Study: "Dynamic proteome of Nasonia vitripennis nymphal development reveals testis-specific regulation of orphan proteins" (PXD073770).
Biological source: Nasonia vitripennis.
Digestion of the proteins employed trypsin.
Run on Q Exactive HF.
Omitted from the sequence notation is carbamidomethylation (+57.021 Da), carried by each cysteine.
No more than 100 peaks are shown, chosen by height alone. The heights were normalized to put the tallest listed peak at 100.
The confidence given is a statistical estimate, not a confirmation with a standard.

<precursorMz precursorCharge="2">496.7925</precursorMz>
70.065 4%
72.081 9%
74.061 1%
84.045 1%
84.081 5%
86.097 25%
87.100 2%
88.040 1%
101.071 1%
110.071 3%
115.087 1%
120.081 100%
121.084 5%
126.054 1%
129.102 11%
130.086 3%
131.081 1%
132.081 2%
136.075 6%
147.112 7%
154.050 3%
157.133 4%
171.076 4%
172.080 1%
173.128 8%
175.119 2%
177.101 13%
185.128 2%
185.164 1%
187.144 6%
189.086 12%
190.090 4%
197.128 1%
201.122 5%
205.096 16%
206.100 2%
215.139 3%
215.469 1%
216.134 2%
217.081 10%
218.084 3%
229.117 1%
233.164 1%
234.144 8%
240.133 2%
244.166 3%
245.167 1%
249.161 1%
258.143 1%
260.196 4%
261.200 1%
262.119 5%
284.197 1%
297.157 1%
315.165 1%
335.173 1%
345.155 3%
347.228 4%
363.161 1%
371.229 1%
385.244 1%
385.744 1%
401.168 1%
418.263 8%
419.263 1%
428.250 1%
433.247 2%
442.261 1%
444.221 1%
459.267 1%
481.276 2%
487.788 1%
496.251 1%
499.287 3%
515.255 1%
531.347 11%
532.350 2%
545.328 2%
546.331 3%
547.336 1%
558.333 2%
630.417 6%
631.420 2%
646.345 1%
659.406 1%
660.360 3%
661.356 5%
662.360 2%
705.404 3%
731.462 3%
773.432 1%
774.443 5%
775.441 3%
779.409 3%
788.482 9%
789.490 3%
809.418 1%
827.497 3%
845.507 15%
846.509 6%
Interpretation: FGGTVIALSK (almost certain)
Molecular formula: C46H77N11O13
Intensity explained: 71%
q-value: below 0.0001
Stretches of unproven order: none
Fragment matches: 147.112 (y1 +K) | 234.144 (y2 +S) | 347.228 (y3 +L) | 418.263 (y4 +A) | 531.347 (y5 +I) | 630.417 (y6 +V) | 731.462 (y7 +T) | 788.482 (y8 +G) | 845.507 (y9 +G) | 205.096 (b2 +FG) | 262.119 (b3 +G) | 363.161 (b4 +T) | 129.102 (y1-H2O) | 130.086 (y1-NH3) | 216.134 (y2-H2O) | 385.744 (y8-H2O 2+) | 827.497 (y9-H2O) | 345.155 (b4-H2O) | 444.221 (b5-H2O) | 177.101 (a2) | 335.173 (a4) | 487.788 (precursor-H2O 2+) | 157.133 (int IA-CO) | 173.128 (int TV-CO) | 185.128 (int IA) | 201.122 (int TV) | 240.133 (int GTV-H2O) | 258.143 (int GTV) | 284.197 (int VIA) | 315.165 (int GGTV) | 371.229 (int GTVI) | 385.244 (int TVIA) | 72.081 (immonium V) | 74.061 (immonium T) | 84.081 (immonium K-NH3) | 86.097 (immonium L/I) | 120.081 (immonium F) | 87.100 (immonium L/I 13C) | 121.084 (immonium F 13C) | 206.100 (b2 13C) | 419.263 (y4 13C) | 532.350 (y5 13C) | 631.420 (y6 13C) | 789.490 (y8 13C) | 846.509 (y9 13C)